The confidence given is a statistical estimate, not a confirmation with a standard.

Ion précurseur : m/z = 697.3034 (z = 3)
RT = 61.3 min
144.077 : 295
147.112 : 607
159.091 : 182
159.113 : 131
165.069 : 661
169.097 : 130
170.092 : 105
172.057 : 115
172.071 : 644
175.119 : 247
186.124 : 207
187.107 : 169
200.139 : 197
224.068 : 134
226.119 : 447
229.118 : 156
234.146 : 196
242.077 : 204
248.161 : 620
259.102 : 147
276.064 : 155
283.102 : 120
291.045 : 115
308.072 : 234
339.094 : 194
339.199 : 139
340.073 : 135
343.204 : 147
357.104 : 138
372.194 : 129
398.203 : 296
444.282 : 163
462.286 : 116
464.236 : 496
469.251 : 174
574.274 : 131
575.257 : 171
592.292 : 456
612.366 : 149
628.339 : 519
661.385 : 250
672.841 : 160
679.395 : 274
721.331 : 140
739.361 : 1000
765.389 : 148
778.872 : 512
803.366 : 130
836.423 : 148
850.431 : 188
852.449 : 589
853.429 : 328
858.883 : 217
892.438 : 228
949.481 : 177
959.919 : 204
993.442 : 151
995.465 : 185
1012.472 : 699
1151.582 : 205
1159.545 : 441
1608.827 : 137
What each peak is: y1 at 147.112 | y2 at 248.161 | y4 at 464.236 | y5 at 592.292 | y6 at 739.361 | y7 at 852.449 | y8 at 1012.472 | y9 at 1159.545 | y10^2 at 672.841 | y12^2 at 778.872 | y13^2 at 858.883 | y15^2 at 959.919 | b2 at 172.071 | b3 at 259.102 | y5-18 at 574.274 | y11-18^2 at 721.331 | b3-17 at 242.077 | b4-17 at 357.104 | a2 at 144.077 | int. DC(cam) at 276.064 | int. PDK(cam) at 398.203
Peptide call: NGSDC(cam)PDK(cam)FC(cam)LFQSETK, 0.80; or NGSDC(cam)PD(cam)KFC(cam)LFQSETK, 0.10
Protein: Lactotransferrin (LTF, P02788) | Protein positions: 642-658 | Organism: Homo sapiens | Measured neutral mass: 2088.888 Da

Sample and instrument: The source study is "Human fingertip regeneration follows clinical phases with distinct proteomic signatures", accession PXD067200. The material is from Homo sapiens. Sample details: material: wound fluid; clinical group: fingertip amputation wound; treatment: silicone finger cap. The enzyme used for digestion was trypsin. Mass spectrometer used: Q Exactive HF.